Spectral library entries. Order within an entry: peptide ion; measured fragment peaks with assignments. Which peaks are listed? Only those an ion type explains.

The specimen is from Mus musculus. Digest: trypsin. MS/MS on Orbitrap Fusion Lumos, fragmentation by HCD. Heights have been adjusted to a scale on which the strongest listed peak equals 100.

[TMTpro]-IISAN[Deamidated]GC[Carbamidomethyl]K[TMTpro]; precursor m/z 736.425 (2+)
305.215|49 tag ion
390.304|48 a1
418.298|100 b1
451.320|27 y1
531.382|40 b2
611.348|11 y2
618.414|22 b3
668.373|76 y3
689.451|18 b4
783.399|41 y4
804.478|38 b5
854.435|7 y5
941.467|22 y6
1054.549|18 y7
Match probability: 99%

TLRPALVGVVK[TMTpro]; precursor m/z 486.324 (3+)
141.102|1 PA-28 internal
157.097|4 VG internal
169.097|3 PA internal
187.144|2 a2
256.167|2 VGV internal
275.698|5 y2^2
282.182|3 PAL internal
305.215|5 tag ion
326.711|1 b6^2
371.240|9 b3
376.246|3 b7^2
381.250|1 PALV internal
404.756|5 b8^2
434.293|1 y1-17
451.321|100 y1
511.336|2 a5
539.331|12 b5
550.390|65 y2
624.420|15 a6
635.390|2 b6-17
649.460|4 y3
652.415|47 b6
706.479|11 y4
723.489|14 a7
751.485|9 b7
780.510|13 a8
808.506|86 b8
879.579|33 a9
907.574|21 b9
Match probability: 99%

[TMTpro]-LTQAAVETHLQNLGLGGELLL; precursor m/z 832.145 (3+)
102.055|16 immonium E
110.071|23 immonium H
244.093|20 GGE internal
245.186|18 y2
357.177|12 LGGE internal
418.298|20 b1
628.354|38 b9^2
684.893|39 b10^2
718.448|14 b4
748.926|39 b11^2
789.481|32 b5
805.943|69 b12^2
806.446|82 b12^2 13C
862.492|20 b13^2
882.483|22 b14-17^2
882.987|27 b14-17^2 13C
890.993|69 b14^2
891.498|100 b14^2 13C
947.540|16 b15^2
1017.587|18 b7
1069.080|22 b18^2
1069.580|36 b18^2 13C
1118.636|29 b8
Match probability: 99%